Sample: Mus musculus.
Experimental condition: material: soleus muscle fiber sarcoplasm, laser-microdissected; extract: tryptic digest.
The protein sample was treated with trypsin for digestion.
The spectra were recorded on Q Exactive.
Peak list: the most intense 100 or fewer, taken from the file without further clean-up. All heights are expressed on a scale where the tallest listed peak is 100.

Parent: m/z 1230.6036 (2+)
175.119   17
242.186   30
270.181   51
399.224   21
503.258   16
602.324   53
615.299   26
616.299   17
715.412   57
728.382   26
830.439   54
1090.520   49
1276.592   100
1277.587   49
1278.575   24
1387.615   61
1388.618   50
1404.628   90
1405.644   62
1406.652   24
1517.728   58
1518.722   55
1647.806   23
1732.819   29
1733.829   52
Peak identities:
- y1, 175.119
- y4, 503.258
- y5, 602.324
- y6, 715.412
- y7, 830.439
- y9, 1090.520
- y11, 1276.592
- y13, 1517.728
- y15, 1732.819
- b2, 270.181
- b3, 399.224
- b5, 615.299
- b6, 728.382
- y12-NH3, 1387.615
- a2, 242.186
- b5 iso1, 616.299
- y11 iso1, 1277.587
- y12-NH3 iso1, 1388.618
- y13 iso1, 1518.722
- y15 iso1, 1733.829
Proposed peptides: {"K[Formyl]LETDISQIQGEMEDIVQEAR": "80%", "[Formyl]-KLETDISQIQGEMEDIVQEAR": "10%"}
Precursor neutral mass: 2459.193 Da